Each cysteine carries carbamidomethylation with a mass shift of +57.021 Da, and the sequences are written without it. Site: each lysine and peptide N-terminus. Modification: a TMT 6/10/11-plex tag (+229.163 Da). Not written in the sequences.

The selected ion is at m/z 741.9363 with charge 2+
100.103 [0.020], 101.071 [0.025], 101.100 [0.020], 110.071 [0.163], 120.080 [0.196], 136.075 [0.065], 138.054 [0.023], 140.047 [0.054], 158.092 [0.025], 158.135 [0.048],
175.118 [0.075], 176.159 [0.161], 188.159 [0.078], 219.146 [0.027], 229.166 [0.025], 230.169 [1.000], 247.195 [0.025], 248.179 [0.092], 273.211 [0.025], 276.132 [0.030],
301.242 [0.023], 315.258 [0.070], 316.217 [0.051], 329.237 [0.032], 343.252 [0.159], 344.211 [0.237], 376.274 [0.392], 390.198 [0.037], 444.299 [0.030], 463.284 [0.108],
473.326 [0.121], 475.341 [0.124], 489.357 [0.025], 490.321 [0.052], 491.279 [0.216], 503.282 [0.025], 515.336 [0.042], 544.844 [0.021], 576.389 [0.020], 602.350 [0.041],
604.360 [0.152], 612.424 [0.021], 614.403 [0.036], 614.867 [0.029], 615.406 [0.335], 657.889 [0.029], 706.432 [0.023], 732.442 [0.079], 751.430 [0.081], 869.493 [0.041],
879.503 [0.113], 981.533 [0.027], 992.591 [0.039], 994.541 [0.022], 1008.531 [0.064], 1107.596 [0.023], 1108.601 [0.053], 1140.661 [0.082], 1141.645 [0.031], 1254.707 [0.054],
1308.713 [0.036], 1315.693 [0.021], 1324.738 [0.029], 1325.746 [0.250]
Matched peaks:
ion	m/z
y1	376.274
y2	475.341
y4	732.442
y6	992.591
b1	344.211
b2	491.279
b3	604.360
b4	751.430
b6	1008.531
b7	1107.596
a1	316.217
a2	463.284
imm. Q	101.071
imm. F	120.080
intact tag	230.169
Top hit: NFLFQEVK
Est. probability: 99%
Not ruled out: nothing close
Calculated monoisotopic mass: 1481.8648 Da; Intensity explained: 49%; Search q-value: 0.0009; Organism: Nematostella vectensis; Neutral mass: 1481.858 Da

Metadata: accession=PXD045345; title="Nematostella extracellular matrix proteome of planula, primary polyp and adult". Source organism: Nematostella vectensis. Mesoglea decellularized with N-lauryl-sarcosinate and water washes; proteins solubilized in 1 M DTT at 90 °C, TCA precipitated, SP3 trypsin digestion, TMT10plex labelling pooled as TMT9plex, offline high pH RP fractionation, LC-MS/MS on Q Exactive. Sample conditions: material: decellularized mesoglea (extracellular matrix). Digestion enzyme: trypsin. Spectra were acquired on Q Exactive.